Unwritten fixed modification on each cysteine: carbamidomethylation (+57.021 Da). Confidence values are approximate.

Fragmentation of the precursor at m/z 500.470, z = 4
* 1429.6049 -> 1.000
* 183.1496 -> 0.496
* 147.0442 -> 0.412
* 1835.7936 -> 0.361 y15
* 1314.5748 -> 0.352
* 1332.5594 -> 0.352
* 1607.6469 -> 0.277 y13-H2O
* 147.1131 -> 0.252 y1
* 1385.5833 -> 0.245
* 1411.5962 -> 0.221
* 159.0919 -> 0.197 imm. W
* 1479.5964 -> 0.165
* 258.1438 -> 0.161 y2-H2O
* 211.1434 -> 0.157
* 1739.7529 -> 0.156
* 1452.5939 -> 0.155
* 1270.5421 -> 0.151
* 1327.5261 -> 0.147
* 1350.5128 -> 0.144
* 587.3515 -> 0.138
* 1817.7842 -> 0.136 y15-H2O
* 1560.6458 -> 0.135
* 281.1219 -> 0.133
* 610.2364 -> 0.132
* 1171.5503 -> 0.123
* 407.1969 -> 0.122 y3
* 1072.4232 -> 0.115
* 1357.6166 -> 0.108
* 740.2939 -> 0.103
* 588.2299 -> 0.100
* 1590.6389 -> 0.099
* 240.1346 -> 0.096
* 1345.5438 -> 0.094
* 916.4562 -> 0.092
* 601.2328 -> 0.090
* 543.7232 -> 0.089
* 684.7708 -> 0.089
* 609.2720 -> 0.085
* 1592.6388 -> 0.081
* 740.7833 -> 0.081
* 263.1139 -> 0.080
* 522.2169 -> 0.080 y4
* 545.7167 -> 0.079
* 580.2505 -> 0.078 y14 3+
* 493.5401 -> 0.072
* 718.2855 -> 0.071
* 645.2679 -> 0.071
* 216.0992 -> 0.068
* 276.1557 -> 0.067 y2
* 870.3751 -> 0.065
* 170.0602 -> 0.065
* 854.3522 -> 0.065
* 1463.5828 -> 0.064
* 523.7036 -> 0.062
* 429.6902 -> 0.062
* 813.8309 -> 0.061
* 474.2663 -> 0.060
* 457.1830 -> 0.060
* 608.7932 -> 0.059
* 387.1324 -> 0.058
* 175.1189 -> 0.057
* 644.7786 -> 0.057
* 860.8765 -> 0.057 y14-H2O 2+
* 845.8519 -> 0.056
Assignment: YPIEHGIITNWDDMEK with a calcium ion in place of two protons (+37.947 Da) (unlocalised) 0.40 or something unlisted 0.60

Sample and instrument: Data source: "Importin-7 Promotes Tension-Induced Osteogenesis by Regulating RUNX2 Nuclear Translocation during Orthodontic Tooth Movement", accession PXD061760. The origin of the sample is Rattus norvegicus. Sample conditions: material: bone marrow mesenchymal stem cells (lysate); pull-down: IgG control; extract: immunoprecipitate. enzyme=trypsin. The spectra were recorded on Q Exactive. Fragment peaks have been charge-reduced to 1+ wherever their charge could be determined.